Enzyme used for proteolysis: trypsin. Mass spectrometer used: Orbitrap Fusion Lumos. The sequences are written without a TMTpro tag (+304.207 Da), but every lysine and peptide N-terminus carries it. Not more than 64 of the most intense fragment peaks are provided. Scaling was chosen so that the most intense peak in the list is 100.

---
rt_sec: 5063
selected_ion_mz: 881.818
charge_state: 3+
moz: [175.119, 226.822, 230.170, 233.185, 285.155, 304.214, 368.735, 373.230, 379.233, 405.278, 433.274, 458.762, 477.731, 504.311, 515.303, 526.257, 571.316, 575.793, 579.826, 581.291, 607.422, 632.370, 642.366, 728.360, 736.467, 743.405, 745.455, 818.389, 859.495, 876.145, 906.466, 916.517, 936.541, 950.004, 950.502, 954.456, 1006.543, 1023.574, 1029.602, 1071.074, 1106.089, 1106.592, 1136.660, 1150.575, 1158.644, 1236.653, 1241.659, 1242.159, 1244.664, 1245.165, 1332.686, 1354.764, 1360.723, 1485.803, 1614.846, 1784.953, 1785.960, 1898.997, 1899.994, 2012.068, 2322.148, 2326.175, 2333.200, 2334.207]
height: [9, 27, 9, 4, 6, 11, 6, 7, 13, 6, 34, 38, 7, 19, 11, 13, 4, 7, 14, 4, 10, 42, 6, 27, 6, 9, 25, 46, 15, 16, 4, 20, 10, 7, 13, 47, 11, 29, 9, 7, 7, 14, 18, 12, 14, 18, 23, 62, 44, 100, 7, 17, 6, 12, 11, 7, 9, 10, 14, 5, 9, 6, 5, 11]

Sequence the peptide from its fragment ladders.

The precursor appears at m/z 881.818 with charge 3+; its neutral mass is 2642.432 Da.

Start at 19.018 (water plus a proton) and follow the y series from the C-terminus:
y1 175.119: +156.101 = R
y2 607.422: +432.303 = K(+304.21)
y3 736.467: +129.045 = E
y5 936.541: +200.074 = possibly A + E, or C + P (order not shown)
y6 1023.574: +87.033 = S
y7 1136.660: +113.086 = L/I
y9 1354.764: +218.104 = possibly A + F (order not shown)
y10 1485.803: +131.039 = M
y11 1614.846: +129.043 = E
y13 1784.953: +170.107 = possibly A + V, or G + L/I (order not shown)
y14 1898.997: +114.044 = N
y15 2012.068: +113.071 = L/I
Beyond the last y ion, up to the whole peptide (MH+): 631.37 = a gap, left open

b series read N-terminus first; origin at a proton (1.007):
b1 433.274: +432.267 = Q with the terminal +304.21
b2 504.311: +71.037 = A
b3 632.370: +128.059 = Q
b4 745.455: +113.085 = L/I
b5 859.495: +114.040 = N
b6 916.517: +57.022 = G
b7 1029.602: +113.085 = L/I
b8 1158.644: +129.042 = E
b10 1360.723: +202.079 = possibly A + M, or C + V, or T + T (order not shown)

From b 1360.723, y 1354.764 and the neutral mass: 71.04 = A
From b 1360.723, y 1136.660 and the neutral mass: 147.06 = F

Together the steps give QAQLNGLEMAFLS<200.074>EKR, with each open stretch written as its mass. Any L could be I.

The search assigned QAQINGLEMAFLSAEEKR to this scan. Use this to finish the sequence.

The gap of 200.074 is AE, calculated 200.080.
The whole peptide comes to 2642.435 Da, against 2642.432 measured.

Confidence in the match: 99%
Ion assignments: 175.119: y1, 285.155: ING internal, 304.214: y2++, 368.735: y3++, 405.278: a1, 433.274: b1, 504.311: b2, 607.422: y2, 632.370: b3, 642.366: y8++, 736.467: y3, 743.405: y10++, 745.455: b4, 859.495: b5, 876.145: p-NH3+++, 916.517: b6, 936.541: y5, 950.004: y14++, 950.502: y14++ isotope, 1006.543: y15++, 1023.574: y6, 1029.602: b7, 1106.089: y17++, 1106.592: y17++ isotope, 1136.660: y7, 1158.644: b8, 1354.764: y9, 1360.723: b10, 1485.803: y10, 1614.846: y11, 1784.953: y13, 1785.960: y13 isotope, 1898.997: y14, 1899.994: y14 isotope, 2012.068: y15